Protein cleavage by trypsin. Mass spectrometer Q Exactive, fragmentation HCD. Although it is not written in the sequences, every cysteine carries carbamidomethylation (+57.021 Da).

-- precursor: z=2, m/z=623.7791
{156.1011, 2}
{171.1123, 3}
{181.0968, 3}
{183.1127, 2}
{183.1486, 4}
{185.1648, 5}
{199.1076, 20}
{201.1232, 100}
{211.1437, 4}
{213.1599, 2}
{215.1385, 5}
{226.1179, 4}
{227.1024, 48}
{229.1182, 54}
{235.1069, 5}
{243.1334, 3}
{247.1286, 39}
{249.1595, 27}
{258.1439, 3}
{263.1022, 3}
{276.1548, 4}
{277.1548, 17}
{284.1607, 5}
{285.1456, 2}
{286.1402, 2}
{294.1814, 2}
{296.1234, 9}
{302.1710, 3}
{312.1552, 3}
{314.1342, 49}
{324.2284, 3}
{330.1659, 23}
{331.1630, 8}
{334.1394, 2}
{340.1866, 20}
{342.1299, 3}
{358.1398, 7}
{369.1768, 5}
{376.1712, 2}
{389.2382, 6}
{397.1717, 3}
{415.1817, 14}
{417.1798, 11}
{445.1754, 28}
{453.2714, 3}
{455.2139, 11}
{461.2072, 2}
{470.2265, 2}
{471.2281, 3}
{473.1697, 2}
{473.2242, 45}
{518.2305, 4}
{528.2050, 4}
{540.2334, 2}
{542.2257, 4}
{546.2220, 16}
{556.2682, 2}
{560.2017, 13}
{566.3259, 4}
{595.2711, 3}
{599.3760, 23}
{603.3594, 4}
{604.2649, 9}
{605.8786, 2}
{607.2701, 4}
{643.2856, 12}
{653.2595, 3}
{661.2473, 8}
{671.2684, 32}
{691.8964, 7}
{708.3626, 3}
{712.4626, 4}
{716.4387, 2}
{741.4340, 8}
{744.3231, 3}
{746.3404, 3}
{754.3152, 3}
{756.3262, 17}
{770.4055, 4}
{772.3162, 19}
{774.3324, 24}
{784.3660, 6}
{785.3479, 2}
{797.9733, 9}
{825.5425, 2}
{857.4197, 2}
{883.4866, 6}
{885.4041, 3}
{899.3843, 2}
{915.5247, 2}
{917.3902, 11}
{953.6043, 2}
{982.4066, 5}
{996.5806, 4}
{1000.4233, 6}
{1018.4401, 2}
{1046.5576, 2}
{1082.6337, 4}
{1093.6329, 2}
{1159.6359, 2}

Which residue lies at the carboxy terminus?
Aspartate [D].

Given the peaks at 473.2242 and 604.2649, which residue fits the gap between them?
The peaks are 131.0407 apart, matching methionine (M) with residue mass 131.0405.

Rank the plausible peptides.
  DITPTDMPELD (99%)

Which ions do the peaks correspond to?
201.1232  a_2
229.1182  b_2
247.1286  y_2
296.1234  int PTD-H2O
302.1710  a_3
312.1552  b_3-H2O
314.1342  int PTD
330.1659  b_3
340.1866  int PEL
358.1398  int MPE
376.1712  y_3
415.1817  int TPTD
445.1754  int PTDM
455.2139  y_4-H2O
471.2281  int MPEL
473.1697  int DMPE
473.2242  y_4
542.2257  int PTDMP
604.2649  y_5
671.2684  int PTDMPE
746.3404  a_7
756.3262  b_7-H2O
774.3324  b_7
899.3843  y_8-H2O
917.3902  y_8
1000.4233  b_9
1018.4401  y_9

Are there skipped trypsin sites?
None present.

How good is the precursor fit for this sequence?
The error is +0.1 ppm, given a calculated m/z of 623.7790.

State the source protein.
Chaperonin GroEL (groEL, O67943), residues 535 to 545.

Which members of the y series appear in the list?
y2, y3, y4, y5, y8 and y9.